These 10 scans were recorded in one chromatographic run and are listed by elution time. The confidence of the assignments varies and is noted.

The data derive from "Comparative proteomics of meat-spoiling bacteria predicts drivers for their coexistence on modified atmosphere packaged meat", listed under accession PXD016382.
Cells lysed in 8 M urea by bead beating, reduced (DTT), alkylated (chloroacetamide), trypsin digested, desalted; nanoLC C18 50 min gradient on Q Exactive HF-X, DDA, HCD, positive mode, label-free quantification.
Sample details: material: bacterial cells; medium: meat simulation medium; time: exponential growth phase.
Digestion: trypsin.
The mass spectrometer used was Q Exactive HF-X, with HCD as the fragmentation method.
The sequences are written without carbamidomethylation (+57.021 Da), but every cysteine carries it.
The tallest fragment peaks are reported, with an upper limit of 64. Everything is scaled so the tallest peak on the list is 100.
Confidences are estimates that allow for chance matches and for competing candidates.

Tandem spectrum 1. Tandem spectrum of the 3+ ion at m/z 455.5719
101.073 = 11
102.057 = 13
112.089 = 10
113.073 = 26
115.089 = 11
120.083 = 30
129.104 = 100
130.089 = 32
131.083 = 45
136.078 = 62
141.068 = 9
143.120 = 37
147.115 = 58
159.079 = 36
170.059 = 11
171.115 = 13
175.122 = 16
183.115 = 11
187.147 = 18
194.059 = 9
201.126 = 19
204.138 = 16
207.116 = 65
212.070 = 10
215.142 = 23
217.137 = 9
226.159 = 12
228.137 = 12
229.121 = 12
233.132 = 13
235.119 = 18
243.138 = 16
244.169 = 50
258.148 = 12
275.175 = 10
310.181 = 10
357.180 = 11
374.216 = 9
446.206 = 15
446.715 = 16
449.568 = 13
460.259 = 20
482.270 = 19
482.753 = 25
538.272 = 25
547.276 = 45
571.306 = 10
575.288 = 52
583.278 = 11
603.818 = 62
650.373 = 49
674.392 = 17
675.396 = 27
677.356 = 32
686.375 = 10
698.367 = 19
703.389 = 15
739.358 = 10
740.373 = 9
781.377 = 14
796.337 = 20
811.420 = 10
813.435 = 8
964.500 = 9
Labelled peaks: 147.115 y1+ +K, 275.175 y2+ +Q, 460.259 y4+ +GQ, 575.288 y5+ +N(+0.98), 703.389 y6+ +K, 964.500 y8+ +NF, 482.753 y8++, 547.276 y9++ +E, 603.818 y10++ +L, 159.079 b2+ +GT, 129.104 y1-H2O+, 130.089 y1-NH3+, 258.148 y2-NH3+, 538.272 y9-H2O++, 141.068 b2-H2O+, 131.083 a2+, 244.169 a3+, 449.568 parent-H2O+++, 357.180 LEN internal, 101.073 Imm-Q, 102.057 Imm-E, 120.083 Imm-F
Leading candidate: GTLENFKN(+0.98)GQQK, near certain, 99%
Explained intensity: 47%

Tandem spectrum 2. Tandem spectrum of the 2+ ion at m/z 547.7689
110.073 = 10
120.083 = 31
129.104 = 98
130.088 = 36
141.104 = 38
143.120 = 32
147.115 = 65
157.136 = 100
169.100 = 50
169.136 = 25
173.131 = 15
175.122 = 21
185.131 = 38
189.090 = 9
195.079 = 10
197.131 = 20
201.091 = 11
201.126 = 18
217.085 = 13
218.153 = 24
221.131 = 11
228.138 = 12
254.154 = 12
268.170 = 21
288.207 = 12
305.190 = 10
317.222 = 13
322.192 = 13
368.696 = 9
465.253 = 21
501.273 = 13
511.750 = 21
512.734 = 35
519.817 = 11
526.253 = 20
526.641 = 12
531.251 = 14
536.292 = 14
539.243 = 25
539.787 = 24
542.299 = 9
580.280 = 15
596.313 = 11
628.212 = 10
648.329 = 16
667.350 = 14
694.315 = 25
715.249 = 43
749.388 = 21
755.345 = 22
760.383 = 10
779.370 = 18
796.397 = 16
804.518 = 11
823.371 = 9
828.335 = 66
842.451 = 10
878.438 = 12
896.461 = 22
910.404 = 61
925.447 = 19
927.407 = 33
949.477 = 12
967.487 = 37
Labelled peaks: 147.115 y1+ +K, 465.253 y4+ +GFN, 580.280 y5+ +N(+0.98), 823.371 y7+ +EN, 910.404 y8+ +S, 185.131 b2+ +AL, 129.104 y1-H2O+, 130.088 y1-NH3+, 254.154 b3-H2O+, 157.136 a2+, 120.083 Imm-F
Leading candidate: ALSENN(+0.98)GFNK, very likely, 95%
Explained intensity: 32%

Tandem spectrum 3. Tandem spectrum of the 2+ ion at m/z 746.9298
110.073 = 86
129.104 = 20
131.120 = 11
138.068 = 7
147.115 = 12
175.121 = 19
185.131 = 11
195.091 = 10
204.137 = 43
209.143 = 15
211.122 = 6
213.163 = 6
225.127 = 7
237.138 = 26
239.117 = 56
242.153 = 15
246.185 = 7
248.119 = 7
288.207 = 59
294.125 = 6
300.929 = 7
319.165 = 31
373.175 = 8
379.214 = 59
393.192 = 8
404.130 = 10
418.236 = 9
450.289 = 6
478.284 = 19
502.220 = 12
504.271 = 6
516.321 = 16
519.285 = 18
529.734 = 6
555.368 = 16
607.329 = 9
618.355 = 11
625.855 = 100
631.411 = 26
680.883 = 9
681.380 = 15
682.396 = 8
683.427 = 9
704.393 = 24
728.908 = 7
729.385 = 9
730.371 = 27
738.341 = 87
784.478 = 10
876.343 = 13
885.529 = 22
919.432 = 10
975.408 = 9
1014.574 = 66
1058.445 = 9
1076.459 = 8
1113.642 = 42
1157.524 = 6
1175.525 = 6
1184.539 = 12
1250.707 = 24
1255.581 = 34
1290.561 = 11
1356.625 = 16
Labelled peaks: 175.121 y1+ +R, 288.207 y2+ +L, 555.368 y5+ +GPL, 683.427 y6+ +Q, 784.478 y7+ +T, 885.529 y8+ +T, 1014.574 y9+ +E, 1113.642 y10+ +V, 1250.707 y11+ +H, 625.855 y11++, 242.153 b2+ +IQ, 379.214 b3+ +H, 478.284 b4+ +V, 607.329 b5+ +E, 680.883 y12-H2O++, 225.127 b2-NH3+, 450.289 a4+, 209.143 HV-CO internal, 237.138 HV internal, 110.073 Imm-H, 681.380 y12-H2O++ isotope
Leading candidate: IQHVETTQGPLLR as its M+1 isotope, near certain, 99%
Explained intensity: 49%

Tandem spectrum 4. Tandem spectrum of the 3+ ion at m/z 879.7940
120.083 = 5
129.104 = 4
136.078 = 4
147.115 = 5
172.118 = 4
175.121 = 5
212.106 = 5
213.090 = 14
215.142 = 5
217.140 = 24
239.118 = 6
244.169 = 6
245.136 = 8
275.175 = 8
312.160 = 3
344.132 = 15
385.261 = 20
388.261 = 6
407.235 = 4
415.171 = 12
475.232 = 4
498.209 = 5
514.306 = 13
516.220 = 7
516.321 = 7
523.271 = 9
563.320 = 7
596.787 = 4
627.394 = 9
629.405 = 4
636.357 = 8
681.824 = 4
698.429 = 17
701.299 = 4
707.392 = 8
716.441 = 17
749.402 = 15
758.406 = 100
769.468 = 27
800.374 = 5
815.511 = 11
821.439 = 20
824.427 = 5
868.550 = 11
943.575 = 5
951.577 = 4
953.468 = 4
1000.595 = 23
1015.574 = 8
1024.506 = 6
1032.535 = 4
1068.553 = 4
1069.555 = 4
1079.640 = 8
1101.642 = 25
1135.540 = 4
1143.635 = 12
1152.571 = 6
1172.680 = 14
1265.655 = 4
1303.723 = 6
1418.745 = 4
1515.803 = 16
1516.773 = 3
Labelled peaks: 175.121 y1+ +R, 385.261 y3+ +PI, 514.306 y4+ +E, 627.394 y5+ +L, 698.429 y6+ +A, 769.468 y7+ +A, 1015.574 y9+ +M(+15.99)V, 1143.635 y10+ +Q, 239.118 b2+ +TH, 523.271 b5+ +NGI, 636.357 b6+ +I, 707.392 b7+ +A, 821.439 b8+ +N, 1032.535 b10+ +PN, 596.787 b11++ +C, 951.577 y9-CH4SO+, 1079.640 y10-CH4SO+, 563.320 y10-H2O++, 681.824 b13-H2O++
Leading candidate: THNGIIANPNCSTIQM(+15.99)VAALEPIR as its M+1 isotope, near certain, 99%
Explained intensity: 29%

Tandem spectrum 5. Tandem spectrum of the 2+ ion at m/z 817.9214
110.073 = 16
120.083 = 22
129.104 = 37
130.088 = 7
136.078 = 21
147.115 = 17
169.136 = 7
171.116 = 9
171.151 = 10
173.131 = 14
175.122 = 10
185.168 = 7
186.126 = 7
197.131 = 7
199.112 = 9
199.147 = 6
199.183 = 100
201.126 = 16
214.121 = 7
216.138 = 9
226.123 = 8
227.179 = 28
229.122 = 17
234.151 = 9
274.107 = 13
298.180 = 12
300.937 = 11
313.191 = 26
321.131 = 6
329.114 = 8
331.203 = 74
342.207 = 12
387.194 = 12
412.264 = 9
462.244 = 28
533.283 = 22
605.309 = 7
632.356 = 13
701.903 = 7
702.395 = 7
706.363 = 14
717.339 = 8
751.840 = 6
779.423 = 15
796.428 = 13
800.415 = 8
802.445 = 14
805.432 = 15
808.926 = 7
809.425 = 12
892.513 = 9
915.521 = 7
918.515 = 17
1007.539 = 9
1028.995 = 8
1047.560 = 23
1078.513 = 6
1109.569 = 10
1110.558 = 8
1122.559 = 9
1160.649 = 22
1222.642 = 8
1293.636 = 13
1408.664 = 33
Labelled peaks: 147.115 y1+ +K, 234.151 y2+ +S, 331.203 y3+ +P, 462.244 y4+ +M, 533.283 y5+ +A, 632.356 y6+ +V, 779.423 y7+ +F, 892.513 y8+ +L, 1007.539 y9+ +D, 1122.559 y10+ +N(+0.98), 1293.636 y12+ +GN, 1408.664 y13+ +D, 227.179 b2+ +II, 342.207 b3+ +D, 129.104 y1-H2O+, 130.088 y1-NH3+, 216.138 y2-H2O+, 313.191 y3-H2O+, 199.183 a2+, 171.116 VA internal, 201.126 ID-CO internal, 229.122 ID internal, 120.083 Imm-F
Leading candidate: IIDGNN(+0.98)DLFVAMPSK, very likely, 90% / IIDGN(+0.98)NDLFVAMPSK, long shot, 5%
Explained intensity: 55%

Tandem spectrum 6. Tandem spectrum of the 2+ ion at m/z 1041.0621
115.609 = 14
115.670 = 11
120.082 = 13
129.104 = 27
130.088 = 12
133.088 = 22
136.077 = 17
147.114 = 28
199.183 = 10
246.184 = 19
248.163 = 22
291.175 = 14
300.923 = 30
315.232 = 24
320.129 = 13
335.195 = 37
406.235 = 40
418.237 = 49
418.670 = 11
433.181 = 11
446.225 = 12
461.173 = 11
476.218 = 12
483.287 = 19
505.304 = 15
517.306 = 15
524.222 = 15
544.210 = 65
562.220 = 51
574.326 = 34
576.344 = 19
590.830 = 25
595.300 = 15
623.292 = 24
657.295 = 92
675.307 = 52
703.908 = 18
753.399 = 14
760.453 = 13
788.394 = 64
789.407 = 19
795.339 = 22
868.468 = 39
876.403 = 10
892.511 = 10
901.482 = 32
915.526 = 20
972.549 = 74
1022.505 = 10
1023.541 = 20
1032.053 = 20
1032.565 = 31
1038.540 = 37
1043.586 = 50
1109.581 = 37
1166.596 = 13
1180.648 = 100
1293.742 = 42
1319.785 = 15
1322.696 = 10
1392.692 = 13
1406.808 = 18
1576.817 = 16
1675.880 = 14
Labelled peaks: 147.114 y1+ +K, 248.163 y2+ +T, 335.195 y3+ +S, 406.235 y4+ +A, 505.304 y5+ +V, 576.344 y6+ +A, 915.526 y9+ +PEI, 972.549 y10+ +G, 1043.586 y11+ +A, 1180.648 y12+ +H, 590.830 y12++, 1293.742 y13+ +L, 1406.808 y14+ +L, 703.908 y14++, 760.453 y15++ +L, 892.511 y17++ +YT, 461.173 b4+, 562.220 b5+ +T, 675.307 b6+ +L, 788.394 b7+ +L, 901.482 b8+ +L, 1038.540 b9+ +H, 1109.581 b10+ +A, 1166.596 b11+ +G, 1392.692 b13+ +PE, 753.399 b14++ +I, 1576.817 b15+ +A, 1675.880 b16+ +V, 129.104 y1-H2O+, 130.088 y1-NH3+, 544.210 b5-H2O+, 657.295 b6-H2O+, 1032.053 parent-H2O++, 136.077 Imm-Y
Leading candidate: EAD(-18.01)YTLLLHAGPEIAVASTK, toss-up, 55% / E(-18.01)ADYTLLLHAGPEIAVASTK, long shot, 25% / EADYT(-18.01)LLLHAGPEIAVASTK, long shot, 10%

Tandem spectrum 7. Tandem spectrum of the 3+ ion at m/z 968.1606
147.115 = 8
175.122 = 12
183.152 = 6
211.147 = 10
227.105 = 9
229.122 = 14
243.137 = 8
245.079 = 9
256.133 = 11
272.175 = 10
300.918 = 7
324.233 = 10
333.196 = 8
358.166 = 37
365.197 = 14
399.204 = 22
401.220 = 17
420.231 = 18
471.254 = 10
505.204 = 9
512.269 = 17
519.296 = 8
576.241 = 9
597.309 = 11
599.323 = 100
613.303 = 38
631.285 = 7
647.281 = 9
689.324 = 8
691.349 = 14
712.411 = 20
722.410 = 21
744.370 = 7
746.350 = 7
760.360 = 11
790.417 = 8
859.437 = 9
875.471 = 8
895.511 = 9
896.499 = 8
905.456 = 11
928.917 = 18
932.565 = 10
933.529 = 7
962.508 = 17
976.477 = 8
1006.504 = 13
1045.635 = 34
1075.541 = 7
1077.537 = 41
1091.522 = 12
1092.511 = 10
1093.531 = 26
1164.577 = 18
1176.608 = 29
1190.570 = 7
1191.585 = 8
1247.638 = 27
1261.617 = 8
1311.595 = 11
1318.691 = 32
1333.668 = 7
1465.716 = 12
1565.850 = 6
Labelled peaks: 147.115 y1+ +K, 333.196 y2+ +W, 420.231 y3+ +S, 519.296 y4+ +V, 691.349 y6+ +GD, 790.417 y7+ +V, 905.456 y8+ +D, 1006.504 y9+ +T, 1093.531 y10+ +S, 1164.577 y11+ +A, 1311.595 y12+ +M(+15.99), 928.917 y17++, 365.197 b3+ +INH, 512.269 b4+ +F, 722.410 b6+ +PI, 1045.635 b9+ +PLL, 324.233 IPL internal
Leading candidate: INHFPIPLLPESTMM(+15.99)ASTDVGDVSWK as its M+1 isotope, very likely, 85% / INHFPIPLLPESTM(+15.99)MASTDVGDVSWK as its M+1 isotope, long shot, 10%
Explained intensity: 27%

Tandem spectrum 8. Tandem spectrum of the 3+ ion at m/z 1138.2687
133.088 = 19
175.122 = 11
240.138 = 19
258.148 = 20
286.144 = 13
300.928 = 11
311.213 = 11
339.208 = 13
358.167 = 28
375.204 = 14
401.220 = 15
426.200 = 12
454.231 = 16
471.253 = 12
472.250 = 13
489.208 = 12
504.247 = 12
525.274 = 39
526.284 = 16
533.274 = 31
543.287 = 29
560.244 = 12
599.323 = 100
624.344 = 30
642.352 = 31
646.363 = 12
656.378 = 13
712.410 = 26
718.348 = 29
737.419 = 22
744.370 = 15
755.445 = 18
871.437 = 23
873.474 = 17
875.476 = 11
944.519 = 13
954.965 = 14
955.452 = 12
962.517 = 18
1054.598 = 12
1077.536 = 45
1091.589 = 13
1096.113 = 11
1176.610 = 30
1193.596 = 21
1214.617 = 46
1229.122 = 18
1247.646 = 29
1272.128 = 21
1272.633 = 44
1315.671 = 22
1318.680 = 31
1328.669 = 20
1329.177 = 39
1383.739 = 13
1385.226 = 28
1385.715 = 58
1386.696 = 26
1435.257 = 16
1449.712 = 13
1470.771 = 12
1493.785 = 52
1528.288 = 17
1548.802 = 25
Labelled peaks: 375.204 y3+ +NNK, 533.274 y5+ +SA, 646.363 y6+ +L, 1214.617 y11+, 1315.671 y12+ +T, 1272.128 y25++, 1328.669 y26++ +I, 1385.226 y27++ +I, 258.148 b3+ +VGT, 472.250 b5+ +VD, 543.287 b6+ +A, 642.352 b7+ +V, 755.445 b8+ +I, 240.138 b3-H2O+, 339.208 b4-H2O+, 454.231 b5-H2O+, 525.274 b6-H2O+, 624.344 b7-H2O+, 737.419 b8-H2O+, 286.144 VDA internal, 1272.633 y25++ isotope, 1329.177 y26++ isotope
Leading candidate: VGTVDAVIISAGSAHFGPLATMTPEDNLLSANNK as its M+2 isotope, toss-up, 55% / VGTVDAVIISAGAAHFGPLATM(+15.99)TPEDNLLSANNK as its M+2 isotope, long shot, 35%

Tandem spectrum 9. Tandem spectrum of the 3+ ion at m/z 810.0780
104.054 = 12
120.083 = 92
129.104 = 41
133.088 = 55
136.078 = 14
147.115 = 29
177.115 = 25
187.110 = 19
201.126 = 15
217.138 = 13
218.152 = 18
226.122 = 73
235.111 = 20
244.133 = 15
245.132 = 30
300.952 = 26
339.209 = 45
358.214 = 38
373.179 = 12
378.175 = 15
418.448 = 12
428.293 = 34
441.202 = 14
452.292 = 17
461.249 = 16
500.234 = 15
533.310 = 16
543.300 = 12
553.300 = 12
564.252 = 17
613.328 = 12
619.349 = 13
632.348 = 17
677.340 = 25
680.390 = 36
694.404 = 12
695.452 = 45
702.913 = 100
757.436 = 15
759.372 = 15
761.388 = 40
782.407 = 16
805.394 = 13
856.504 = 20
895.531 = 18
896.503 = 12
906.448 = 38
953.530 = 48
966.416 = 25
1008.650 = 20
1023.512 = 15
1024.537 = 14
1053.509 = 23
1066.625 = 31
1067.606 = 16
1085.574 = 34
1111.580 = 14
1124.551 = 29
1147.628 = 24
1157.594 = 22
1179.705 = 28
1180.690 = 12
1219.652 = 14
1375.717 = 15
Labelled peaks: 147.115 y1+ +K, 218.152 y2+ +A, 564.252 y5+ +CDA, 677.340 y6+ +L, 805.394 y7+ +Q, 906.448 y8+ +T, 1053.509 y9+ +F, 1124.551 y10+ +A, 757.436 b7+, 856.504 b8+ +V, 1085.574 b10+ +ND, 543.300 b10++, 761.388 b14++, 129.104 y1-H2O+, 201.126 y2-NH3+, 953.530 b9-NH3+, 104.054 Imm-M, 120.083 Imm-F
Leading candidate: KMLAELAVNDFAAFTQLCDAAK as its M+1 isotope, long shot, 20% / KMLAELAVN(+0.98)DFAAFTQLCDAAK, long shot, 10% / other, likely, 70%

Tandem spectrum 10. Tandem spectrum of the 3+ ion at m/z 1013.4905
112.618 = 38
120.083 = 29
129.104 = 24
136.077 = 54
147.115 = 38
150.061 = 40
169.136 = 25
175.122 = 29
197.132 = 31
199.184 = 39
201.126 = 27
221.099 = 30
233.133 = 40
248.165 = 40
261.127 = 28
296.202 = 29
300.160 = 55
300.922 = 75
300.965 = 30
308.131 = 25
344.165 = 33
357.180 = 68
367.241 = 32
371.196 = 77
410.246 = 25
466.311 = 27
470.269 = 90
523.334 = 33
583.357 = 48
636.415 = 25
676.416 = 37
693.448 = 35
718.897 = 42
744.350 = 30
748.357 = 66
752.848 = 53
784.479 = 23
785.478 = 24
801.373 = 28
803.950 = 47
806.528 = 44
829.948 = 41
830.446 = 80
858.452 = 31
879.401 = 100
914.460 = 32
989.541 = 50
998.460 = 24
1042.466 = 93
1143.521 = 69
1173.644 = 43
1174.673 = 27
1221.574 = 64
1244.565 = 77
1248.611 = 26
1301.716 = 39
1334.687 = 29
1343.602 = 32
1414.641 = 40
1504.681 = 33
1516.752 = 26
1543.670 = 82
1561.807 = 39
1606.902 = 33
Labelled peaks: 147.115 y1+ +K, 248.165 y2+ +T, 748.357 y6+, 879.401 y7+ +M, 1042.466 y8+ +Y, 1143.521 y9+ +T, 1244.565 y10+ +T, 1504.681 y12+ +PY, 752.848 y12++, 470.269 b5+, 583.357 b6+ +I, 129.104 y1-H2O+, 199.184 a2+, 357.180 IDGA internal, 136.077 Imm-Y
Leading candidate: LIDGAISGM(+15.99)LDSLDDPYTTYMNQEETK as its M+2 isotope, very likely, 90%
Explained intensity: 33%